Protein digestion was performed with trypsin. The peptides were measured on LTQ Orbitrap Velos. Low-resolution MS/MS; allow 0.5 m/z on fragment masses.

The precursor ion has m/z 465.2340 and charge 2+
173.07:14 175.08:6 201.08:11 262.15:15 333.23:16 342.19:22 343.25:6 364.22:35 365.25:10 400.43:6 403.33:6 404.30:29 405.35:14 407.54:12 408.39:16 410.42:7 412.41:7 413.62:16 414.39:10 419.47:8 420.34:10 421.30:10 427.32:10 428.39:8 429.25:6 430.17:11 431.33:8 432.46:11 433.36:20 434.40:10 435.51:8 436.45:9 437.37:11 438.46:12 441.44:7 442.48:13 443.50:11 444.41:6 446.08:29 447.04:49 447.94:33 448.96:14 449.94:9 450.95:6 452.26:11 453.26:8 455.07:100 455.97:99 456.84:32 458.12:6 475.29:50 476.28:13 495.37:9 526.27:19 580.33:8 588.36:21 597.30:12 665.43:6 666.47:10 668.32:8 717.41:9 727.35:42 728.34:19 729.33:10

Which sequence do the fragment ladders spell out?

Precursor m/z = 465.2340, charge = 2+, neutral mass = 928.453 Da.

y ladder as read from the C-terminus, with water plus a proton (19.018) as the base:
y1 175.08: +156.06 = R
y2 262.15: +87.07 = S
y3 333.23: +71.08 = A
y4 404.30: +71.07 = A
y5 475.29: +70.99 = A
y6 588.36: +113.07 = L/I
y7 717.41: +129.05 = E
Mass difference, last y ion to MH+: 212.05 = possibly D + P, or L/I + V (order not shown)

Reading the b ions from the N-terminus, with a proton (1.007) as the start:
b(n) 342.19: +341.18 = a gap, not read here
b(n) 526.27: +184.08 = possibly A + L/I, or P + S (order not shown)
b(n) 597.30: +71.03 = A
b(n) 668.32: +71.02 = A
Whole peptide (MH+, less water) minus the last b ion: 243.13 = possibly D + K/Q, or E + N, or G + W, or R + S (order not shown)

The steps fix [212.05]ELAAASR, where a mass stands for residues that they leave open. Leu and Ile weigh the same, so both are written L.

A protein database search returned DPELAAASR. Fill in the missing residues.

212.05 Da is DP, whose residues add up to 212.080.
Calculated mass 928.461 Da; observed 928.453 Da.

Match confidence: confident
Fragment ions:
y5: 475.29
y4: 404.30
b3: 342.19
y6: 588.36
b5: 526.27
y3: 333.23
y2: 262.15
y5 M+1: 476.28
b6: 597.30
y7: 717.41
b7: 668.32
b6-NH3: 580.33
y1: 175.08